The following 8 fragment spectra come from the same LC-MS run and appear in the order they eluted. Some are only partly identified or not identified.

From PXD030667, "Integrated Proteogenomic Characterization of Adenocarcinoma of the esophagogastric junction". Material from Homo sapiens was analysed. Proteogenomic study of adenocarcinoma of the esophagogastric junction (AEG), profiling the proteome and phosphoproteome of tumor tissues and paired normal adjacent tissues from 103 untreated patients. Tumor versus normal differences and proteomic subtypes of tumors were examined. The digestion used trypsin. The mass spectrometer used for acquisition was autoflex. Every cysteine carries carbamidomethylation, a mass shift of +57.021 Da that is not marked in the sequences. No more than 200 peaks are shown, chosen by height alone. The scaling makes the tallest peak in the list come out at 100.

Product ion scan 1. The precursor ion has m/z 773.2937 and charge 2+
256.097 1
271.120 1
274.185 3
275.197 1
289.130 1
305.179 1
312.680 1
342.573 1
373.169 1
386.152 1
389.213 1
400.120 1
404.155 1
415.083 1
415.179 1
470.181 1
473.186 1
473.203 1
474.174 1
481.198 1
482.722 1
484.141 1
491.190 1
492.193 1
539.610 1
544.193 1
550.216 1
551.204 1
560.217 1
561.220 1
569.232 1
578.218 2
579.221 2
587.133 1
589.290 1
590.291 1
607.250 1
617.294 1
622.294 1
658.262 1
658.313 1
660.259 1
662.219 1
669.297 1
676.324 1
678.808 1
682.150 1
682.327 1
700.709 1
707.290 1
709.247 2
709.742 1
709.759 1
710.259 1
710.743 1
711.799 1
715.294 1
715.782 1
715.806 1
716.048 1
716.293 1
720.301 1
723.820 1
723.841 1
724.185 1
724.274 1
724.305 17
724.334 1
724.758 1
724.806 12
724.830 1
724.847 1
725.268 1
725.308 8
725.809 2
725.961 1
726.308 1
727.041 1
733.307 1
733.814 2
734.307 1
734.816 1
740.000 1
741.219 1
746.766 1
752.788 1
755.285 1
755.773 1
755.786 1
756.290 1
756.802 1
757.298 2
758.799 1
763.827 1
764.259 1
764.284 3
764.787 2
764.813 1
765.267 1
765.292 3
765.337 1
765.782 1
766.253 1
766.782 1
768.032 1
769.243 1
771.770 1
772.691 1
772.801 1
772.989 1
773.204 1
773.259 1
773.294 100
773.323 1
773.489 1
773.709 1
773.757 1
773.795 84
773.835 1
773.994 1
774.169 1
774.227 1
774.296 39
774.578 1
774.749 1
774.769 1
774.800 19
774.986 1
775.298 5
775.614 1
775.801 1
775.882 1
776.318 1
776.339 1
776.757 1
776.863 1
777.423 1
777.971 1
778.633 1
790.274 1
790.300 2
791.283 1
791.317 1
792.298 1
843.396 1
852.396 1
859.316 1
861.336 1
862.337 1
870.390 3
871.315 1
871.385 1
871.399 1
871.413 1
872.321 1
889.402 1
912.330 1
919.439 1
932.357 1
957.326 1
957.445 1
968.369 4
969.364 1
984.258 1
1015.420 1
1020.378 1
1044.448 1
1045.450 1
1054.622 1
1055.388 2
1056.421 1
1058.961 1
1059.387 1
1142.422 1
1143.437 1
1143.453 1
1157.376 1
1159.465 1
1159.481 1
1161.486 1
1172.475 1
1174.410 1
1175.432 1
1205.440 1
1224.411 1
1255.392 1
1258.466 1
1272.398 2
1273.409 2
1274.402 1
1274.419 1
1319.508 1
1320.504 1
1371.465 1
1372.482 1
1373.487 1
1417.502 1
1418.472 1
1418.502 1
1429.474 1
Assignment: AGFLY[Phospho]TGEGDT[Phospho]VR [55%]; alternatively AGFLYT[Phospho]GEGDT[Phospho]VR [20%]; alternatively AGFLY[Phospho]T[Phospho]GEGDTVR [15%]
Neutral mass: 1544.573 Da
Matched peaks for the first candidate: [(773.29, "precursor++"), (724.31, "precursor-H3PO4++"), (724.81, "precursor-H3PO4++ M+1"), (274.19, "y2"), (764.28, "precursor-H2O++"), (790.30, "b7"), (1273.41, "b11 M+1"), (764.79, "precursor-H2O++ M+1"), (1272.40, "b11"), (756.29, "y6"), (715.29, "b6-H2O"), (1157.38, "y9"), (658.31, "y6-H3PO4"), (733.31, "b6"), (1417.50, "y11"), (389.21, "b4"), (1274.40, "b11 M+2"), (1172.48, "y10-H3PO4"), (1059.39, "y9-H3PO4"), (1274.42, "b11 M+2"), (1371.47, "b12"), (1418.50, "y11 M+1")]

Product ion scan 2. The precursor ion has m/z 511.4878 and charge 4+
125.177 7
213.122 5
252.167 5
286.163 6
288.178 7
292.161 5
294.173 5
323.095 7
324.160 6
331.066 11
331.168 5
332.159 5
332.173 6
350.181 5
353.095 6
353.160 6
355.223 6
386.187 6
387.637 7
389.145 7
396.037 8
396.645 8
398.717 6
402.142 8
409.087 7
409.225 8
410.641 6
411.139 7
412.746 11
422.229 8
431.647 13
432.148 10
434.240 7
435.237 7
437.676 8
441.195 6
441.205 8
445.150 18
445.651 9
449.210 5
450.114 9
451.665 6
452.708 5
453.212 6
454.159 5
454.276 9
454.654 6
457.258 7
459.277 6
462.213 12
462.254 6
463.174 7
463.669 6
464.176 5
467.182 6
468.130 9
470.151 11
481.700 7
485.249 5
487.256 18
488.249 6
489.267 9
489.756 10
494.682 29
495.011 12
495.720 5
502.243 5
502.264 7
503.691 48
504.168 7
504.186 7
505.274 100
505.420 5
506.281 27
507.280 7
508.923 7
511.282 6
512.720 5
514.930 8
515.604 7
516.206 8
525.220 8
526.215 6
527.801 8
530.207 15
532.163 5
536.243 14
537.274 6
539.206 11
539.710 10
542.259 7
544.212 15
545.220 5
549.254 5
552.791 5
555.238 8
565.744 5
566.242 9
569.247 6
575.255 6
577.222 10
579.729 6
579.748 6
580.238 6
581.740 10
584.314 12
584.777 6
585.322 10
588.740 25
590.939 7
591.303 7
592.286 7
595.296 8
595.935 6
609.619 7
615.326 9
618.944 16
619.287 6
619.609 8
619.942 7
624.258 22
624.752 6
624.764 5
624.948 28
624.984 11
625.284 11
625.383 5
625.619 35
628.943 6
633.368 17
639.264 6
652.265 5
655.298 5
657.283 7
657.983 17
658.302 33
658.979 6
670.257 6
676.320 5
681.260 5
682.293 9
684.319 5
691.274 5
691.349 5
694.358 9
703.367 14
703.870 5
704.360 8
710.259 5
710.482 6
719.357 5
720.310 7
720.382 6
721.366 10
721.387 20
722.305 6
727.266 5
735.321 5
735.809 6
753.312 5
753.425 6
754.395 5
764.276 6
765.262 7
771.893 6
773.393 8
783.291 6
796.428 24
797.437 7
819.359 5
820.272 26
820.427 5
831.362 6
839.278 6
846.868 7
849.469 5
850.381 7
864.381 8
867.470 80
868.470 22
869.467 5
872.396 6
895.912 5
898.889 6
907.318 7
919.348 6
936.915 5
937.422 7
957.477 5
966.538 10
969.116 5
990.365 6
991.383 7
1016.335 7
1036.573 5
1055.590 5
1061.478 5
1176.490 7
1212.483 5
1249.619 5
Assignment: AVSY[Phospho]HASGHSVAYKPGGFK [50%]; alternatively AVS[Phospho]YHASGHSVAYKPGGFK [20%]; alternatively AVSYHAS[Phospho]GHSVAYKPGGFK [15%]; alternatively AVSYHASGHS[Phospho]VAYKPGGFK [15%]
Neutral mass: 2041.922 Da
Matched peaks for the first candidate: [(505.27, "y5"), (867.47, "y8"), (624.95, "y17+++"), (506.28, "y5 M+1"), (588.74, "b11++"), (796.43, "y7"), (868.47, "y8 M+1"), (624.26, "b12++"), (633.37, "y6"), (657.98, "y18+++"), (530.21, "b10-H2O++"), (703.37, "y14++"), (625.28, "y17+++ M+1"), (539.21, "b10++"), (966.54, "y9"), (539.71, "b10++ M+1"), (615.33, "y12-H2O++"), (694.36, "y14-H2O++"), (514.93, "y15+++"), (797.44, "y7 M+1"), (937.42, "y17++ M+1"), (507.28, "y5 M+2"), (846.87, "b16++"), (1176.49, "b11"), (434.24, "y8++"), (398.72, "y7++"), (579.73, "b11-H2O++"), (595.94, "y16+++"), (771.89, "y15++"), (488.25, "y5-NH3"), (990.37, "b9"), (624.76, "b12++ M+1"), (703.87, "y14++ M+1"), (869.47, "y8 M+2"), (936.92, "y17++")]

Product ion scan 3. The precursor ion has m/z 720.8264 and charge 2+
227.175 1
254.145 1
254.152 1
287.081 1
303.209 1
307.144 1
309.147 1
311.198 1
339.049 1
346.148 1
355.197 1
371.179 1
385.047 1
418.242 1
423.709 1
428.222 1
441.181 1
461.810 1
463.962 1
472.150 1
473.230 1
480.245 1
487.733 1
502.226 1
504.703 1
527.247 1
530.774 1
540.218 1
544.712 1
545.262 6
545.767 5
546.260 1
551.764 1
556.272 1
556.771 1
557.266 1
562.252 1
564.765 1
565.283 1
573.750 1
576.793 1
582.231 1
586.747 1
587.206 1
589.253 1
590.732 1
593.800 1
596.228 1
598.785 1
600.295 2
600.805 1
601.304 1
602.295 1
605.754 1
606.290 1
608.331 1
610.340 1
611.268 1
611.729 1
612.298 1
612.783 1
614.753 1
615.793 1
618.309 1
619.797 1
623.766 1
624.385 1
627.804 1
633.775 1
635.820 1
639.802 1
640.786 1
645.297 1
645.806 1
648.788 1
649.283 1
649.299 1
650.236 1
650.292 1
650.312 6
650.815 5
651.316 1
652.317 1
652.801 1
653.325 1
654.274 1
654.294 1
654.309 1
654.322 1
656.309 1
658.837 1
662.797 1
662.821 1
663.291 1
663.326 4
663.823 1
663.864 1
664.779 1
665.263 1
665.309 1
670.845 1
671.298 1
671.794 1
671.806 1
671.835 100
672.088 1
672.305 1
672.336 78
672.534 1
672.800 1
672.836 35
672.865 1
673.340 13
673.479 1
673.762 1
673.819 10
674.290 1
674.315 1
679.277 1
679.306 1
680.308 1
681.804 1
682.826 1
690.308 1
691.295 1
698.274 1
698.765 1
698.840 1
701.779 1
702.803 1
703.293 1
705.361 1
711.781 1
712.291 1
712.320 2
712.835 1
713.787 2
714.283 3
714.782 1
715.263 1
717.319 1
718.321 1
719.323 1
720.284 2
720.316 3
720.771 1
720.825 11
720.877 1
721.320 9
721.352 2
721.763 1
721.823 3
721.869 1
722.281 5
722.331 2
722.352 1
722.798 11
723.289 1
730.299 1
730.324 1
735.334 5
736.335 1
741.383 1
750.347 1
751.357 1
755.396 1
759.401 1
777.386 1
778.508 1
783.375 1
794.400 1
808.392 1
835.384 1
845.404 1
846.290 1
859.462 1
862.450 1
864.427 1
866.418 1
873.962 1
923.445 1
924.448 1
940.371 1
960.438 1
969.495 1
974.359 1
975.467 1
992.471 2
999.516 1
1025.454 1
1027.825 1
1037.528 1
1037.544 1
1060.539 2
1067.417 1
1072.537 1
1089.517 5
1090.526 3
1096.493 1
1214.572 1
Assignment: AS[Phospho]LPEKGEEICK [90%]
Mass error: +1.0 ppm
Backbone bonds with an ion: 4 of 11
Neutral mass: 1439.638 Da
Residues whose order the peaks leave open: A1-L3, E5-K6, G7-I10, C11-K12
Matched peaks: [(671.84, "precursor-H3PO4++"), (672.34, "precursor-H3PO4++ M+1"), (672.84, "precursor-H3PO4++ M+2"), (673.34, "precursor-H3PO4++ M+3"), (720.83, "precursor++"), (545.26, "y9++"), (1089.52, "y9"), (545.77, "y9++ M+1"), (735.33, "y6"), (1090.53, "y9 M+1"), (992.47, "y8"), (712.32, "precursor-NH3++"), (923.45, "b9-H3PO4"), (307.14, "y2"), (355.20, "internal PEK"), (423.71, "y7-NH3++"), (480.25, "b5-H3PO4"), (717.32, "y6-H2O"), (924.45, "b9-H3PO4 M+1"), (794.40, "b8-H3PO4"), (736.34, "y6 M+1"), (598.79, "b11-H3PO4++"), (487.73, "y8-H2O++"), (254.15, "b3-H3PO4"), (845.40, "y7-H2O"), (608.33, "b6-H3PO4"), (718.32, "y6-H2O M+1")]

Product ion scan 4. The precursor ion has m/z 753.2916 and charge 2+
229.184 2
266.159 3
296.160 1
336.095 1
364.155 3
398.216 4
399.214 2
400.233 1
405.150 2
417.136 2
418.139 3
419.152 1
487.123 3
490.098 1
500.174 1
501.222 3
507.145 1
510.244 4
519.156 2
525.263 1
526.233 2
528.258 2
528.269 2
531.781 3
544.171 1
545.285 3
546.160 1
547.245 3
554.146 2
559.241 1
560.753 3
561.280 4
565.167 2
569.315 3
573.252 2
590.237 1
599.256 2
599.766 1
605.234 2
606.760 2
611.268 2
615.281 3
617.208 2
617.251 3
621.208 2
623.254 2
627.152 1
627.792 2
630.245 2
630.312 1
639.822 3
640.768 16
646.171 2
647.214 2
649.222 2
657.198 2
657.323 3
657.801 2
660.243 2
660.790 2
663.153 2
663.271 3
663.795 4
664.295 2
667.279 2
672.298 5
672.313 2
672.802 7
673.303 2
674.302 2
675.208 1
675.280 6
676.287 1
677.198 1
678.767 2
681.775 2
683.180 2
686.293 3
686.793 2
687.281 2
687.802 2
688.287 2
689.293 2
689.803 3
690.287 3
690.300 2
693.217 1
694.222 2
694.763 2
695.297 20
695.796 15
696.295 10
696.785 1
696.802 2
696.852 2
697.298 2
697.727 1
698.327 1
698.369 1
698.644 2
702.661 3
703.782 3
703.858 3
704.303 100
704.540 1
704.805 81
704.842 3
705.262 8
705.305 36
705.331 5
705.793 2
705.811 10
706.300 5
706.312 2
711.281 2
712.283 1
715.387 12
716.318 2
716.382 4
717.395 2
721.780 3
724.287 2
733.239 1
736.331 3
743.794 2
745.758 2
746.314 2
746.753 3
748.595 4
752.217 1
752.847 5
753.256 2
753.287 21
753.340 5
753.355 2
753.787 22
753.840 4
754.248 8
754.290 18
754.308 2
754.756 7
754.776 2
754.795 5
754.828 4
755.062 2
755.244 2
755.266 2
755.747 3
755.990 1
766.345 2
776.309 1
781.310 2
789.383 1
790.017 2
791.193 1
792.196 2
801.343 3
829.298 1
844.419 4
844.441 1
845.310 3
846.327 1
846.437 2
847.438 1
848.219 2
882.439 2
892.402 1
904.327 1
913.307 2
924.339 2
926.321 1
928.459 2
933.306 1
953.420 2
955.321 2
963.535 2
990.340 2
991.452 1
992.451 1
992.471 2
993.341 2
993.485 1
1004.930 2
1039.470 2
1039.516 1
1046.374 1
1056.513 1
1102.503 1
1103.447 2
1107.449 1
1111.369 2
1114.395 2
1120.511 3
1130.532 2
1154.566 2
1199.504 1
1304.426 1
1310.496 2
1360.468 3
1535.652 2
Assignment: SS[Phospho]MEM[Oxidation]EGIFNHK [65%]; alternatively S[Phospho]SMEM[Oxidation]EGIFNHK [35%]
Neutral mass: 1504.569 Da
Matched peaks for the first candidate: [(704.30, "precursor-H3PO4++"), (704.81, "precursor-H3PO4++ M+1"), (705.31, "precursor-H3PO4++ M+2"), (753.79, "precursor++ M+1"), (753.29, "precursor++"), (754.29, "precursor++ M+2"), (715.39, "y6"), (705.81, "precursor-H3PO4++ M+3"), (844.42, "y7"), (398.22, "y3"), (560.75, "y9++"), (266.16, "y2-H2O"), (545.29, "y4"), (1120.51, "y9"), (417.14, "b4-H3PO4"), (528.26, "y4-NH3"), (660.79, "y11-H3PO4++"), (848.22, "b7"), (693.22, "b6-H3PO4"), (1102.50, "y9-H2O"), (698.37, "y6-NH3"), (1056.51, "y9-CH4SO"), (992.45, "y8 M+1"), (991.45, "y8"), (791.19, "b6")]

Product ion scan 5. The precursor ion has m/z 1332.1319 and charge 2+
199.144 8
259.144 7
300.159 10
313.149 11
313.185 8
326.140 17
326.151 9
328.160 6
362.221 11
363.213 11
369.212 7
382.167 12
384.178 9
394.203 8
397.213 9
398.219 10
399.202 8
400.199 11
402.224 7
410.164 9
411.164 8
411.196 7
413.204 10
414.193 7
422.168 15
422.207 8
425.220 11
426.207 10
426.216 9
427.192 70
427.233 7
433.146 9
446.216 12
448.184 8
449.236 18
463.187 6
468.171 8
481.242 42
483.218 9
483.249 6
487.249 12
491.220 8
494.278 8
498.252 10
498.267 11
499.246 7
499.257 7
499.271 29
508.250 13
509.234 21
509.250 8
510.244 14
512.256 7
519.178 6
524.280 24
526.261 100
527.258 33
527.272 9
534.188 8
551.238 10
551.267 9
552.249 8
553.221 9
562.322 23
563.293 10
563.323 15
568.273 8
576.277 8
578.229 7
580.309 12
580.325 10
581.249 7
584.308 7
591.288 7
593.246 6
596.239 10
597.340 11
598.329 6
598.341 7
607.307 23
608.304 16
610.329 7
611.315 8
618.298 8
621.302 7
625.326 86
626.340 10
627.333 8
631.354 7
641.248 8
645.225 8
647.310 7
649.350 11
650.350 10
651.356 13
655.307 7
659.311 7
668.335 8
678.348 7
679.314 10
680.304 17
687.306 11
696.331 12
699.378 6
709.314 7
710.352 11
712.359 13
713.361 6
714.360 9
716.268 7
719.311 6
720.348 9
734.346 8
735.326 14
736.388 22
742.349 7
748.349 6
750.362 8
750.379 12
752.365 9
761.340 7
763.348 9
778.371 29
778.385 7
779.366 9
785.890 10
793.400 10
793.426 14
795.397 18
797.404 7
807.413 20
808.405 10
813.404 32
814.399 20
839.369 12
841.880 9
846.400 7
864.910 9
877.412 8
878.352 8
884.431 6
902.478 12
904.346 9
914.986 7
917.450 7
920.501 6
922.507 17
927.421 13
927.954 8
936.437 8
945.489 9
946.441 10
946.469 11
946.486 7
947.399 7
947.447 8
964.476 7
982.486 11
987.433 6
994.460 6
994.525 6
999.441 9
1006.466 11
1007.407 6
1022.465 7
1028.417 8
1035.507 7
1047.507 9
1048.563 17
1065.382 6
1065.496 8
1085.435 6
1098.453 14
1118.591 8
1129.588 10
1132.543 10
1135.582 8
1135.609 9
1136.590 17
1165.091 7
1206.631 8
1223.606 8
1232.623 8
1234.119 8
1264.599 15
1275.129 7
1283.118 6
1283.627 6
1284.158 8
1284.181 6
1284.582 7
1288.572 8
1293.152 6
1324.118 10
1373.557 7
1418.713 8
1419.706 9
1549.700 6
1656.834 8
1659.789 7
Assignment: TPNNVVSTPAPS[Phospho]PDASQLASSLSSQK [95%]
Mass error: +0.2 ppm
Backbone bonds with an ion: 18 of 25
Neutral mass: 2662.249 Da
Residues whose order the peaks leave open: T1-N3, P11-S12, P13-D14, S23-K26
Matched peaks: [(526.26, "b5"), (625.33, "b6"), (427.19, "b4"), (813.40, "b8"), (524.28, "internal PNNVV"), (562.32, "y5"), (607.31, "b6-H2O"), (736.39, "y7"), (509.23, "b5-NH3"), (807.41, "y8"), (795.40, "b8-H2O"), (449.24, "y4"), (1048.56, "y10"), (563.32, "y5 M+1"), (508.25, "b5-H2O"), (712.36, "b7"), (902.48, "y9-H2O"), (313.15, "b3"), (498.27, "a5"), (649.35, "y6"), (410.16, "b4-NH3"), (1419.71, "y14 M+1"), (433.15, "internal PAPS[Phospho]"), (841.88, "y16++"), (1135.61, "y11"), (877.41, "y17++"), (1418.71, "y14"), (313.19, "internal NVV"), (611.32, "internal PNNVVS"), (1206.63, "y12"), (645.23, "internal PAPS[Phospho]PD"), (1232.62, "y25-H3PO4++"), (509.25, "b5-H2O M+1"), (964.48, "b10-NH3"), (1283.12, "precursor-H3PO4++"), (1283.63, "precursor-H3PO4++ M+1"), (920.50, "y9"), (328.16, "internal NNV"), (713.36, "b7 M+1")]

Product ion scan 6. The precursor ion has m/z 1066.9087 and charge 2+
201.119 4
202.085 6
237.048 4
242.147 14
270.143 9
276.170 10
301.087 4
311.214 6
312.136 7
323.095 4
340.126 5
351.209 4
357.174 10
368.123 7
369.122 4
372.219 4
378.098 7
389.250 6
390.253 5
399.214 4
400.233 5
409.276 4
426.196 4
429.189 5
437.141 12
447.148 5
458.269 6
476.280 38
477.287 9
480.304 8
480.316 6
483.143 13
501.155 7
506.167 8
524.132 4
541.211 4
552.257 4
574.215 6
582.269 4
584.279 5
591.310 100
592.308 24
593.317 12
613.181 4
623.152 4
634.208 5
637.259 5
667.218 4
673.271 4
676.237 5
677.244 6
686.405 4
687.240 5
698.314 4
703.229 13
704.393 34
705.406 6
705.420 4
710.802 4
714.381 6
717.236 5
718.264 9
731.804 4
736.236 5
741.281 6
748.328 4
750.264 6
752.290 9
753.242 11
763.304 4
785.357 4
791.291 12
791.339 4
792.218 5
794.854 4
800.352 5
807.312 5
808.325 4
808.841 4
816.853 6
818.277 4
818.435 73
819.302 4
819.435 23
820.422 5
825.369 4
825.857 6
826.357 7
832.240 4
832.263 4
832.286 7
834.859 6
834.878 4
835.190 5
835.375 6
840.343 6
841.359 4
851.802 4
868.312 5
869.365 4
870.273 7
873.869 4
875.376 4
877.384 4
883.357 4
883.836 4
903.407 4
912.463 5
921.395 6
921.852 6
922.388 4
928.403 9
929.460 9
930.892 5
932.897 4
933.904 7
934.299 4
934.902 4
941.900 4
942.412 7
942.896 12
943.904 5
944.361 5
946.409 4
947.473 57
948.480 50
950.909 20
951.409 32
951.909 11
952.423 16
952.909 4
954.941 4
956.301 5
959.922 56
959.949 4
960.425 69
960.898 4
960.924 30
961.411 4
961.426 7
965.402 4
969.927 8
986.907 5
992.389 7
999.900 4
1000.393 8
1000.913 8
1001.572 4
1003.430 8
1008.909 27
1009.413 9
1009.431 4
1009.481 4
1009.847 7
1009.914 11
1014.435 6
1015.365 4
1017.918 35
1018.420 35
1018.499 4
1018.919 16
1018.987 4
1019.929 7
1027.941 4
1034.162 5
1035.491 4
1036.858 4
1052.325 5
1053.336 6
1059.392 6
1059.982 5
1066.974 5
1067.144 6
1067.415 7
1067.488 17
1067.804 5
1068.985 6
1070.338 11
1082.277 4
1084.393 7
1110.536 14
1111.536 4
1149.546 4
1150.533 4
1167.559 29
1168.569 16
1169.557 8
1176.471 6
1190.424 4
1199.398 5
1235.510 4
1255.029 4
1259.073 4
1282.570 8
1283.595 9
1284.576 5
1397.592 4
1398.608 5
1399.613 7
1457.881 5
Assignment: SS[Phospho]LSS[Phospho]NDDGYENIDSLTR [30%]; alternatively SSLS[Phospho]S[Phospho]NDDGYENIDSLTR [20%]; alternatively SS[Phospho]LS[Phospho]SNDDGYENIDSLTR [15%]; alternatively S[Phospho]SLSS[Phospho]NDDGYENIDSLTR [15%]; alternatively something unlisted [20%]
Neutral mass: 2131.803 Da
Matched peaks for the first candidate: [(591.31, "y5"), (818.44, "y7"), (947.47, "y8"), (948.48, "y8 M+1"), (476.28, "y4"), (1017.92, "precursor-H3PO4++"), (1018.42, "precursor-H3PO4++ M+1"), (704.39, "y6"), (1167.56, "y10"), (592.31, "y5 M+1"), (819.44, "y7 M+1"), (1018.92, "precursor-H3PO4++ M+2"), (1168.57, "y10 M+1"), (1110.54, "y9"), (593.32, "y5 M+2"), (437.14, "b4-H2O"), (753.24, "b7-H3PO4"), (276.17, "y2"), (357.17, "b4-H3PO4"), (477.29, "y4 M+1"), (270.14, "b3-H3PO4"), (929.46, "y8-H2O"), (1282.57, "y11"), (368.12, "b3"), (1399.61, "y12 M+2"), (389.25, "y3"), (458.27, "y4-H2O"), (930.89, "y16-H2O++"), (1398.61, "y12 M+1"), (340.13, "a3"), (584.28, "y10++"), (1397.59, "y12"), (1149.55, "y10-H2O"), (1150.53, "y10-NH3"), (1111.54, "y9 M+1"), (372.22, "y3-NH3"), (883.36, "y15++")]

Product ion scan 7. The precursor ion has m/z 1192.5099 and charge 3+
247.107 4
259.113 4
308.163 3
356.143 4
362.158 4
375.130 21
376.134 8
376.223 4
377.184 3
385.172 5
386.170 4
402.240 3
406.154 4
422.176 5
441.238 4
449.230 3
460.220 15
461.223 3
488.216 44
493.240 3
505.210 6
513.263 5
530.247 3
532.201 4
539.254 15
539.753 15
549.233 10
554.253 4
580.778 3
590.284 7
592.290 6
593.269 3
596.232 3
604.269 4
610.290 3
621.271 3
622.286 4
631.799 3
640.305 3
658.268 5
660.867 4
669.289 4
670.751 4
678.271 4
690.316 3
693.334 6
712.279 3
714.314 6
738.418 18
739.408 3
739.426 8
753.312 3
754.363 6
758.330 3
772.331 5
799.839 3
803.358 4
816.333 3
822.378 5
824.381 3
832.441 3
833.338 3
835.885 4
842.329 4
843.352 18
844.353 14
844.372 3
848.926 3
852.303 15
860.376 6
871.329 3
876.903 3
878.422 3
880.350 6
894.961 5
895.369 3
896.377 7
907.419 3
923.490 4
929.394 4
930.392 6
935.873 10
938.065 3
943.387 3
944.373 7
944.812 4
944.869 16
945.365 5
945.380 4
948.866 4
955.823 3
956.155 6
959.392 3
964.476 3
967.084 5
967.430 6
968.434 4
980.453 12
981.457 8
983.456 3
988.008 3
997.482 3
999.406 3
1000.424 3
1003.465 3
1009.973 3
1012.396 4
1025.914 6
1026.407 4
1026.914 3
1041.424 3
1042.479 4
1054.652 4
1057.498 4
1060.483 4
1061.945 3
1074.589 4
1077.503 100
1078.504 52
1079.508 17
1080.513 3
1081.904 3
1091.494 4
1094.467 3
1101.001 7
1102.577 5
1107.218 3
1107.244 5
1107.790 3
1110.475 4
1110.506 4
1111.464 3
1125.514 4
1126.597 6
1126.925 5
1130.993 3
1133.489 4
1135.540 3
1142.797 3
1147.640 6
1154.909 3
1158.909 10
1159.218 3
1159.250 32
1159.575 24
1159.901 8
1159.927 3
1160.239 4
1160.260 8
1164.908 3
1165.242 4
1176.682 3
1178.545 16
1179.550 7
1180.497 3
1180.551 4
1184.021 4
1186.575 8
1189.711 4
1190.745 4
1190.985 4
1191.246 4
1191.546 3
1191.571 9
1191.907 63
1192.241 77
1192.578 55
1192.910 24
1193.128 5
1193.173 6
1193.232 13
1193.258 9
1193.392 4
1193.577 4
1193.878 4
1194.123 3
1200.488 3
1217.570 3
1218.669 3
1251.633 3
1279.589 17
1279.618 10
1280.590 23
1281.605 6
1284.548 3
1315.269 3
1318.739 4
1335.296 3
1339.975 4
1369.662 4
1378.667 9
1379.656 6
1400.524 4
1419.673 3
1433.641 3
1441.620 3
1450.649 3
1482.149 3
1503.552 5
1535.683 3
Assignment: MQDLPEESS[Phospho]LEYQQEYFVTTPGTETSETQK [35%]; alternatively MQDLPEESSLEY[Phospho]QQEYFVTTPGTETSETQK [25%]; alternatively MQDLPEESSLEYQQEY[Phospho]FVTTPGTETSETQK [20%]; alternatively MQDLPEES[Phospho]SLEYQQEYFVTTPGTETSETQK [5%]
Neutral mass: 3574.508 Da
Matched peaks for the first candidate: [(1077.50, "y10"), (1078.50, "y10 M+1"), (488.22, "b4"), (1280.59, "y12 M+1"), (375.13, "b3"), (843.35, "b7"), (1079.51, "y10 M+2"), (1279.59, "y12"), (1178.55, "y11"), (539.25, "y10++"), (460.22, "a4"), (539.75, "y10++ M+1"), (844.35, "b7 M+1"), (980.45, "y9"), (1378.67, "y13"), (981.46, "y9 M+1"), (376.13, "b3 M+1"), (1179.55, "y11 M+1"), (930.39, "b8"), (714.31, "b6"), (592.29, "y5"), (693.33, "y6"), (754.36, "y14-H2O++"), (1281.61, "y12 M+2"), (385.17, "internal PGTE"), (822.38, "y7"), (356.14, "internal PEE"), (376.22, "y3"), (1060.48, "y10-NH3"), (1110.51, "y19-NH3++"), (835.89, "y15-H2O++"), (1180.55, "y11 M+2"), (580.78, "y11-H2O++"), (631.80, "y12-NH3++"), (530.25, "y10-H2O++"), (1080.51, "y10 M+3"), (640.31, "y12++"), (461.22, "a4 M+1"), (999.41, "b9-H3PO4")]

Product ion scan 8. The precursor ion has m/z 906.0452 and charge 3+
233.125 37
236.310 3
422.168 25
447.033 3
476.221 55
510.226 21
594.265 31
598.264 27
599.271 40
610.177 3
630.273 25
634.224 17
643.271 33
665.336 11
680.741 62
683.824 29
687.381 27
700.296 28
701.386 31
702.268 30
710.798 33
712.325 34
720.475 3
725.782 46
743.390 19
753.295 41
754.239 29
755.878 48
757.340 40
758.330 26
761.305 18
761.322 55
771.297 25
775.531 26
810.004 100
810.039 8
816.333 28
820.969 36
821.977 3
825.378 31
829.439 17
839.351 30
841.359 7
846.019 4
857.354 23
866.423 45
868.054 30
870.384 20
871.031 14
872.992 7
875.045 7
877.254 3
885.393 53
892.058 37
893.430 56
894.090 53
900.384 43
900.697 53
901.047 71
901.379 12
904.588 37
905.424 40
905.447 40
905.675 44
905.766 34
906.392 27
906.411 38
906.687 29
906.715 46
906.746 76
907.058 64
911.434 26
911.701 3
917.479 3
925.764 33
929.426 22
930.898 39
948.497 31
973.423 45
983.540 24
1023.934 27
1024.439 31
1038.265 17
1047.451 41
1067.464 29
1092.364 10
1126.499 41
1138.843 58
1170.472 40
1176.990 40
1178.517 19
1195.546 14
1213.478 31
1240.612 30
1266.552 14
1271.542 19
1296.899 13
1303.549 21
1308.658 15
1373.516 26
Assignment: RDSFIGT[Phospho]PYWM[Oxidation]APEVVM[Oxidation]CETSK [40%]; alternatively RDS[Phospho]FIGTPYWM[Oxidation]APEVVM[Oxidation]CETSK [40%]; alternatively RDSFIGTPY[Phospho]WM[Oxidation]APEVVM[Oxidation]CETSK [5%]; alternatively something unlisted [15%]
Neutral mass: 2715.114 Da
Matched peaks for the first candidate: [(476.22, "y8-H2O++"), (761.32, "b12++"), (725.78, "b11++"), (973.42, "b16++"), (900.38, "precursor-NH3+++"), (753.30, "y6-H2O"), (1170.47, "y19-H2O++"), (712.33, "b12-H3PO4++"), (643.27, "b10-H2O++"), (825.38, "b14-H3PO4++"), (839.35, "b7-H2O"), (598.26, "y10++"), (771.30, "y6"), (857.35, "b7"), (1303.55, "b10"), (870.38, "y7"), (1178.52, "y10-NH3"), (1271.54, "y21-H2O++"), (1195.55, "y10"), (1266.55, "y11")]